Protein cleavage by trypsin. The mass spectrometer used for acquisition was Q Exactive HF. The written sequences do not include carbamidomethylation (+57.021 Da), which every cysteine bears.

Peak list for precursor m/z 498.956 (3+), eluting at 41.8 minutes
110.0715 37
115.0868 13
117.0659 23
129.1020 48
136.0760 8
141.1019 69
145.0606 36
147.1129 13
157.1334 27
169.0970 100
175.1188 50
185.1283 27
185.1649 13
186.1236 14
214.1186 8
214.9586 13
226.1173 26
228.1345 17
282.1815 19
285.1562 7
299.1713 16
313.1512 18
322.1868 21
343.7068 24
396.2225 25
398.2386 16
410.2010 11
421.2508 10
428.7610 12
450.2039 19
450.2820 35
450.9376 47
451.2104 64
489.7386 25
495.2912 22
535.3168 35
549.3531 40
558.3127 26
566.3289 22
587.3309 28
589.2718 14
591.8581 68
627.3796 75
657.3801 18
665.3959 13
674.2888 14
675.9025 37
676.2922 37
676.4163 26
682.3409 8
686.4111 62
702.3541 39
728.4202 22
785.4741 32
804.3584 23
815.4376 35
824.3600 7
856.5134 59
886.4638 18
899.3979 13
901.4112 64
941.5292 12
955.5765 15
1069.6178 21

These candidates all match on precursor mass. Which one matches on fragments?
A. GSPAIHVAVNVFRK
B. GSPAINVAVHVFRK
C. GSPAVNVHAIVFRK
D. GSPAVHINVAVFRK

The answer is B. Matched b and y ions per candidate: 10 for A, 16 for B, 8 for C and 8 for D.

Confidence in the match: near certain
Peak assignments:
y1: 147.1129
y3: 450.2820
y4: 549.3531
y5: 686.4111
y5^2: 343.7068
y6: 785.4741
y7: 856.5134
y7^2: 428.7610
y8: 955.5765
y9: 1069.6178
y9^2: 535.3168
y10^2: 591.8581
y11^2: 627.3796
y12^2: 675.9025
y12^3: 450.9376
b2: 145.0606
b4: 313.1512
y1-H2O: 129.1020
a2: 117.0659
a3: 214.1186
a4: 285.1562
internal PAI: 282.1815
internal AIN: 299.1713
internal PAIN: 396.2225
internal AINV: 398.2386
internal PAINV: 495.2912
internal PAINVA: 566.3289
H immonium: 110.0715